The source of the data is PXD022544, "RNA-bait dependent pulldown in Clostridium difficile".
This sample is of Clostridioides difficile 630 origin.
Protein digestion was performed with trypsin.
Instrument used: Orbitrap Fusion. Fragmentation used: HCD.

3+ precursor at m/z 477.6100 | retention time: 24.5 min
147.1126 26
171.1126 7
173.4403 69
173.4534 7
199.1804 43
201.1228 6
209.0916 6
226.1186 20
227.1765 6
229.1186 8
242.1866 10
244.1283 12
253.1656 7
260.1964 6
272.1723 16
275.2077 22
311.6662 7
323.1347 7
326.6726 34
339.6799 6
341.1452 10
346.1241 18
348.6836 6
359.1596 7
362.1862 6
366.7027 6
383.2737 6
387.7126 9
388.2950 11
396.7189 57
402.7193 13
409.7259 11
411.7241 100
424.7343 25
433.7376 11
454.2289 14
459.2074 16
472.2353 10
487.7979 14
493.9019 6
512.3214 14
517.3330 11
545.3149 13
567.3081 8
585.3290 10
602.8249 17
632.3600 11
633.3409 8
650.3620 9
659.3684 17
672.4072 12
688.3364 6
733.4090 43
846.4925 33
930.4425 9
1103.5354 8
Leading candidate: ILN(+0.98)DKLTDELKK
Match confidence: 99%
Modifications: deamidation on N3 | Mass error: +3.7 ppm | Cleavages seen: 11 of 11 | Source protein: Global transcriptional regulator CodY (codY, Q18BE1) | Protein's organism: Clostridioides difficile | Precursor neutral mass: 1429.808 Da | Order not shown by the fragments: none
Explained peaks: y1 = 147.1126 | a2 = 199.1804 | b2 = 227.1765 | y2 = 275.2077 | internal-TDE = 346.1241 | y3 = 388.2950 | internal-LTDE = 459.2074 | y8²⁺ = 487.7979 | y4 = 517.3330 | y9²⁺ = 545.3149 | b5-H2O = 567.3081 | b5 = 585.3290 | y10²⁺ = 602.8249 | y5 = 632.3600 | y11-H2O²⁺ = 650.3620 | y11²⁺ = 659.3684 | y6 = 733.4090 | y7 = 846.4925